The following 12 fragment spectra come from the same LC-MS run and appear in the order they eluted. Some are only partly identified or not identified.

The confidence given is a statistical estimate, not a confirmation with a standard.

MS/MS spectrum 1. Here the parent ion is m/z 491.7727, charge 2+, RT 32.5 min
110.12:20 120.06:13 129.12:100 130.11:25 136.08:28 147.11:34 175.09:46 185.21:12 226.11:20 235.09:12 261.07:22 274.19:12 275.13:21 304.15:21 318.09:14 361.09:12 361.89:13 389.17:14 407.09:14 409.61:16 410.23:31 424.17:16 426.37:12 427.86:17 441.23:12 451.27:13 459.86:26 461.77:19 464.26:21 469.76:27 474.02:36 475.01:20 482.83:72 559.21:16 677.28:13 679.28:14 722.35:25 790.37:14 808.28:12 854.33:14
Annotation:
ion	m/z
y1	147.11
y2	261.07
y3	424.17
y7	854.33
y7++	427.86
b3	389.17
b5	559.21
b6	722.35
y1-H2O	129.12
y3-NH3	407.09
a3	361.09
precursor-H2O++	482.83
Imm-Y	136.08
Leading candidate: KLM(ox)AVYNK
Posterior probability: 98%

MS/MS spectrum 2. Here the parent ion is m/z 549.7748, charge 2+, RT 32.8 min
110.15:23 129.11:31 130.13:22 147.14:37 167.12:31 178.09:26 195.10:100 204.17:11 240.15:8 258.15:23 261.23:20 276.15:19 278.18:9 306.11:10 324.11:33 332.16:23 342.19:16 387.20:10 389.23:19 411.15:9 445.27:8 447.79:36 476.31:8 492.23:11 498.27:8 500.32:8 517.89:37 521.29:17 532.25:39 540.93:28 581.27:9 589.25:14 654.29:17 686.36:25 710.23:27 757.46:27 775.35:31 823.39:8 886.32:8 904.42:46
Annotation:
ion	m/z
y1	147.14
y2	276.15
y3	389.23
y5	589.25
y7	775.35
y8	904.42
y9++	521.29
b2	195.10
b3	324.11
b4	411.15
b6	581.27
b7	710.23
b8	823.39
y1-H2O	129.11
y2-H2O	258.15
y4-H2O	500.32
b3-H2O	306.11
b5-H2O	492.23
a2	167.12
precursor-H2O++	540.93
Imm-H	110.15
Leading candidate: GHESVAEIEK
Posterior probability: 99%

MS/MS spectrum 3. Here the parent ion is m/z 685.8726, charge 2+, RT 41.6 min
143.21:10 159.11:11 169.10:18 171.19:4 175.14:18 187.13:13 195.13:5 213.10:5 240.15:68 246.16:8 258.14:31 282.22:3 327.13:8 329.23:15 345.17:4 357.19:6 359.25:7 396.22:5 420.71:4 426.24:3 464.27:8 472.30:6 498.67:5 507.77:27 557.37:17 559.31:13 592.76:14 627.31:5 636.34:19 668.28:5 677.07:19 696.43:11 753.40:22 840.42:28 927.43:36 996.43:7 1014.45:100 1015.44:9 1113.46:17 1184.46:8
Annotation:
ion	m/z
y1	175.14
y2	246.16
y3	359.25
y4	472.30
y5	559.31
y6	696.43
y7	753.40
y8	840.42
y8++	420.71
y9	927.43
y9++	464.27
y10	1014.45
y10++	507.77
y11	1113.46
y11++	557.37
y12	1184.46
y12++	592.76
y13++	636.34
b2	187.13
b3	258.14
b4	357.19
y10-H2O	996.43
y13-H2O++	627.31
b2-H2O	169.10
b3-H2O	240.15
b5-H2O	426.24
a2	159.11
a4	329.23
precursor-H2O++	677.07
y10 iso1	1015.44
Leading candidate: VSAVSSSGHSLLAR
Posterior probability: 99%

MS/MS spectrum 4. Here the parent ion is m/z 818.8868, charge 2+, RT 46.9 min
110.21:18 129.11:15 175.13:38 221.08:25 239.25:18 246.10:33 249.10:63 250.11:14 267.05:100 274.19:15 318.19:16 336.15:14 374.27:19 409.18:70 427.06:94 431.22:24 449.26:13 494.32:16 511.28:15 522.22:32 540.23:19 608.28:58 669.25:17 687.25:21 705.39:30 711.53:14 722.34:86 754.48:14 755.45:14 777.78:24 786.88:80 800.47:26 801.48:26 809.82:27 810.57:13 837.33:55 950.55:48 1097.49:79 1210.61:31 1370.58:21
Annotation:
ion	m/z
y1	175.13
y2	246.10
y3	374.27
y4	511.28
y5	608.28
y6	722.34
y7	837.33
y8	950.55
y9	1097.49
y10	1210.61
y11	1370.58
y12++	754.48
b2	267.05
b3	427.06
b4	540.23
b5	687.25
b6	800.47
y6-NH3	705.39
b2-H2O	249.10
b3-H2O	409.18
b4-H2O	522.22
b5-H2O	669.25
b7-H2O++	449.26
precursor-H2O++	809.82
Imm-H	110.21
Leading candidate: EHC(cam)IFLDNPHQAR
Posterior probability: 99%

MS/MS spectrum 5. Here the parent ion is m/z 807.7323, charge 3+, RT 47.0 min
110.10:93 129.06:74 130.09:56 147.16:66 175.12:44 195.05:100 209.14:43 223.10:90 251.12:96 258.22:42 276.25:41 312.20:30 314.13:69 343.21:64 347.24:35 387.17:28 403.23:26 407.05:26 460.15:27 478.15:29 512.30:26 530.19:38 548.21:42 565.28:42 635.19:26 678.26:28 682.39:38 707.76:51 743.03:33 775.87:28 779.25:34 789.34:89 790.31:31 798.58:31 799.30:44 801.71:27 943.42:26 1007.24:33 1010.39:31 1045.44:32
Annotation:
ion	m/z
y1	147.16
y2	276.25
y5	635.19
y12++	707.76
y17++	1010.39
y18++	1045.44
y19+++	743.03
b2	195.05
b4	403.23
b7	779.25
b9	1007.24
y1-H2O	129.06
y3-H2O	387.17
y8-NH3	943.42
b3-H2O	314.13
precursor-H2O+++	801.71
Imm-H	110.10
Leading candidate: HGHAFNDLDLGKREPVTEEEK
Posterior probability: 90%

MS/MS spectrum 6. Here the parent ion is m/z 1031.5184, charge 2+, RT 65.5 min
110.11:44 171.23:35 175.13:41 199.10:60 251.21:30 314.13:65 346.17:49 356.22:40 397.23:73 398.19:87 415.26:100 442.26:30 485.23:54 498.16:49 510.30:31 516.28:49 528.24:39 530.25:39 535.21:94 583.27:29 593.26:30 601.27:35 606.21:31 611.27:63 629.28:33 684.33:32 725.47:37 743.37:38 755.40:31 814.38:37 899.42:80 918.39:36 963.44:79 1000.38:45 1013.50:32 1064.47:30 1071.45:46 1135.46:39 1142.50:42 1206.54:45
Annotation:
ion	m/z
y3	398.19
y4	535.21
y5	606.21
y8	963.44
y9	1064.47
y10	1135.46
y11	1206.54
b2	199.10
b4	415.26
b5	516.28
b6	629.28
b7	743.37
b4-H2O	397.23
b5-H2O	498.16
b6-H2O	611.27
a2	171.23
a6	601.27
Imm-H	110.11
Leading candidate: TPTDTLNLAATPM(ox)LAHHIE
Posterior probability: 99%

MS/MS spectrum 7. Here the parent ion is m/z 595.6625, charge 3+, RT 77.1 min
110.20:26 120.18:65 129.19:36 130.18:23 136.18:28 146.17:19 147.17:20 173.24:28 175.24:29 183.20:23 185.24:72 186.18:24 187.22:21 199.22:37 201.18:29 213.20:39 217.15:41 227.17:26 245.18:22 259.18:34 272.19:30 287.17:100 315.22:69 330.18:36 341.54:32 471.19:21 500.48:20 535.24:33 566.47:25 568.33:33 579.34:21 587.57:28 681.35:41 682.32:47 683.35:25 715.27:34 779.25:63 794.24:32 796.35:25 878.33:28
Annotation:
ion	m/z
y1	175.24
y2	272.19
y6	681.35
y8+++	315.22
y9++	500.48
b2	213.20
a2	185.24
Imm-F	120.18
Leading candidate: VLSELLMGFNPPSKPR
Posterior probability: 90%

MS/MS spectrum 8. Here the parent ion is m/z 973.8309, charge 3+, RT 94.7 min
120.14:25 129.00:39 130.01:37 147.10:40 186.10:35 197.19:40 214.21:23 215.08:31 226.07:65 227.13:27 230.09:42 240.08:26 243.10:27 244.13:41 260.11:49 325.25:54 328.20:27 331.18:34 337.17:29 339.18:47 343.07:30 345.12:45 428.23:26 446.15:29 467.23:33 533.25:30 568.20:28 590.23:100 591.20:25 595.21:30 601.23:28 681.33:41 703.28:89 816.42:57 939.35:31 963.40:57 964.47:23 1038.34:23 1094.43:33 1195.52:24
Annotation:
ion	m/z
y1	147.10
y2	260.11
y3	331.18
y4	446.15
y5	533.25
y6	590.23
y7	703.28
y8	816.42
y9	963.40
y10	1094.43
y11	1195.52
b2	215.08
b3	343.07
b5	568.20
b6	681.33
b9	1038.34
y1-H2O	129.00
y2-NH3	243.10
y4-H2O	428.23
Imm-F	120.14
y6 iso1	591.20
y9 iso1	964.47
Leading candidate: ITQPQIQQTQDVTQDTMFLLGSDALK
Posterior probability: 99%

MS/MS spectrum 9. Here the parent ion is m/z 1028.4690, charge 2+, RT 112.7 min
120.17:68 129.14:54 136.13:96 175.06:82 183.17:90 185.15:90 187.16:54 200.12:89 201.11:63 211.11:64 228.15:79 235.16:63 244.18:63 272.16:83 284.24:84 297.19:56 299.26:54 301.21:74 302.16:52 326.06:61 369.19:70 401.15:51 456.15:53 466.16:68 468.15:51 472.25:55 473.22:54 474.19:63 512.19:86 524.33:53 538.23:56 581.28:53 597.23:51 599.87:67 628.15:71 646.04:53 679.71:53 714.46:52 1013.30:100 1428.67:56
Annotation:
ion	m/z
y1	175.06
y4	466.16
y9	1013.30
b4	512.19
Imm-F	120.17
Leading candidate: YSM(ox)NISMSLFTNGQFSGR
Posterior probability: 35%
Alternative assignments: YSMNISM(ox)SLFTNGQFSGR 20%
The doubt is over which residue is modified.

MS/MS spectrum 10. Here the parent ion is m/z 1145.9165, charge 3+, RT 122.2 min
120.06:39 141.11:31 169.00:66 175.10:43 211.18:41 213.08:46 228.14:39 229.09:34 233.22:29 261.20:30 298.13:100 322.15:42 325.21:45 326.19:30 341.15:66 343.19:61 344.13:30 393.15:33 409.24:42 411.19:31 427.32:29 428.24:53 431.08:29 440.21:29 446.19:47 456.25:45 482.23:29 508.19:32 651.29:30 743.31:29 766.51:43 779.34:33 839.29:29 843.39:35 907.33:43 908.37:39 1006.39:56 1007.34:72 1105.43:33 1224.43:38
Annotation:
ion	m/z
y1	175.10
y2	322.15
y5	651.29
y6	779.34
y7	907.33
y8	1006.39
y9	1105.43
y13++	766.51
b2	261.20
b8-NH3	839.29
a2	233.22
Imm-F	120.06
Leading candidate: LFPENPSAFVFMNLPAEPDLTVVQQSLEFR
Posterior probability: 90%

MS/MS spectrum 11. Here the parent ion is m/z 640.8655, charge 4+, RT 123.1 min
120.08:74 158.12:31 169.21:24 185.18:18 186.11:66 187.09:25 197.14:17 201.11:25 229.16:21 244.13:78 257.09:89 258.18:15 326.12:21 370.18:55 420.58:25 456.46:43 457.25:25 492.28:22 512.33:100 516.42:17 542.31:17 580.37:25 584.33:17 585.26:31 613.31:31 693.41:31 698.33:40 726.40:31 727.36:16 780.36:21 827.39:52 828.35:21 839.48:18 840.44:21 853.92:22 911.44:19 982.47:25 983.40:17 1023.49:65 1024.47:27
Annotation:
ion	m/z
y2	244.13
y4	457.25
y5	585.26
y6	698.33
y7	827.39
y9	1023.49
y9++	512.33
b2	186.11
b3	257.09
b4	370.18
b6	580.37
b7	693.41
b8	840.44
b9	911.44
y3-NH3	326.12
a2	158.12
y4++ or a3	229.16
Imm-F	120.08
y7 iso1	828.35
y9 iso1	1024.47
Leading candidate: NAALPILFAALLAEEPVEIQNVPK
Posterior probability: 99%

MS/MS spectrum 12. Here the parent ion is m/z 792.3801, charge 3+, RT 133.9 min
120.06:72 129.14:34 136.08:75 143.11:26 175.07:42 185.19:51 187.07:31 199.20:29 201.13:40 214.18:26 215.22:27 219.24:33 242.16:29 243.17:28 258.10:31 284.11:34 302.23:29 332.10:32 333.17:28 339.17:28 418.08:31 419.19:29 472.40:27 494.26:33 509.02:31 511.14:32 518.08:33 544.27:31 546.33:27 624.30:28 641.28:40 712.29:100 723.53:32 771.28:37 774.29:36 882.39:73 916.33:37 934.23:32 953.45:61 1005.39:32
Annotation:
ion	m/z
y1	175.07
y4	494.26
y5	641.28
y6	712.29
y8	882.39
y9	953.45
b5	544.27
b8	771.28
b9	934.23
b10	1005.39
y5-NH3	624.30
y17++ or b9-H2O	916.33
Imm-F	120.06
Imm-Y	136.08
Leading candidate: FTSAHGGIYAC(cam)QEAGIAFFTAR
Posterior probability: 90%

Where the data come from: Sampled organism(s): Salmonella phage SPN3US. Protein cleavage by trypsin. MS used: Orbitrap Fusion Lumos. Expect fragment mass errors of up to 0.5 m/z.